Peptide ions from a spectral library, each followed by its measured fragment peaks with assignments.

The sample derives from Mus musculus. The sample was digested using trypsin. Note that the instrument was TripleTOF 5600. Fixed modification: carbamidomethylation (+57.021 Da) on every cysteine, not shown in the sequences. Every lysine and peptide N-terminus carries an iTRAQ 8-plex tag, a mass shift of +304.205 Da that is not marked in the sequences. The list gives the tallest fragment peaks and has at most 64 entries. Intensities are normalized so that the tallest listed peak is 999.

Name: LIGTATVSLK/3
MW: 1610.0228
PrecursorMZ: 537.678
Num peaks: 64
129.102 35
131.081 25
139.086 30
141.092 51
141.102 29
143.100 182
145.103 216
147.108 78
159.103 27
160.087 46
161.111 34
171.058 41
173.091 34 TA internal
173.128 233 TV-28 internal
201.124 41 TV internal
201.182 370
203.184 77
205.189 36
212.102 27
215.122 50
219.193 215
221.194 45
223.202 27
233.131 36
254.151 55
256.127 36
270.146 37
295.139 46
304.224 57
305.211 162 cleaved tag
313.150 43
322.229 31
390.299 113 a1
417.291 56
418.295 999 b1
450.315 49
451.316 580 y1
503.385 65 a2
531.378 377 b2
564.399 170 y2
588.399 261 b3
645.421 62
651.432 371 y3
661.457 36
671.436 269
671.440 40 b4-18
675.388 37
689.449 172 b4
716.461 32
732.487 34 y4-18
742.473 28
742.475 48 b5-18
750.498 46 y4
760.486 163 b5
817.508 44
825.506 49
843.515 254
843.523 31 b6-18
843.544 77
851.548 31 y5
861.534 140 b6
862.438 25
914.595 29
1029.619 56 b8-18
Conf.: near certain